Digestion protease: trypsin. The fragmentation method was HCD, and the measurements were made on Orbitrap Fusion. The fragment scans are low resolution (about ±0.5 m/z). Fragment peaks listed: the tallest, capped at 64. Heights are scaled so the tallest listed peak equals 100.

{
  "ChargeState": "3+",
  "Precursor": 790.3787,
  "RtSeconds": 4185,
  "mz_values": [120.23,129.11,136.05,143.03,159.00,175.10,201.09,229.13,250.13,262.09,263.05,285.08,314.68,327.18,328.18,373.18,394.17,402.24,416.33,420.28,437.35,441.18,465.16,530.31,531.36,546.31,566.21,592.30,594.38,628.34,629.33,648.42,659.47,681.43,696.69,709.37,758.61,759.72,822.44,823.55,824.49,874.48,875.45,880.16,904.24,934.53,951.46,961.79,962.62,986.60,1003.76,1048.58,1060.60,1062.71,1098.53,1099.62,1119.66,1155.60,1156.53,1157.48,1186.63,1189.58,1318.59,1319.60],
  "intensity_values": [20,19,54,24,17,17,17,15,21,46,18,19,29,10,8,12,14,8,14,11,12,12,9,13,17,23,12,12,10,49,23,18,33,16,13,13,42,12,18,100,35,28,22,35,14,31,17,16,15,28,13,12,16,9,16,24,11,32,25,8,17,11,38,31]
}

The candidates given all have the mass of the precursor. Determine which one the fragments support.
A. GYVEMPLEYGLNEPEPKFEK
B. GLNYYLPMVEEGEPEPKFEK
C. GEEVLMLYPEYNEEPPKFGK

B, i.e. GLNYYLPMVEEGEPEPKFEK. Matched b and y ion counts: 5 for A, 16 for B and 2 for C.

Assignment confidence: probable
Peaks accounted for: 648.42 (y5), 874.48 (y7 +PE), 1060.60 (y9 +GE), 1189.58 (y10 +E), 1318.59 (y11 +E), 659.47 (y11++), 709.37 (y12++ +V), 823.55 (y14++ +PM), 880.16 (y15++ +L), 961.79 (y16++ +Y), 285.08 (b3 +GLN), 129.11 (y1-H2O), 934.53 (b8-H2O), 143.03 (a2 or b3++), 120.23 (imm F), 136.05 (imm Y), 1319.60 (y11 M+1)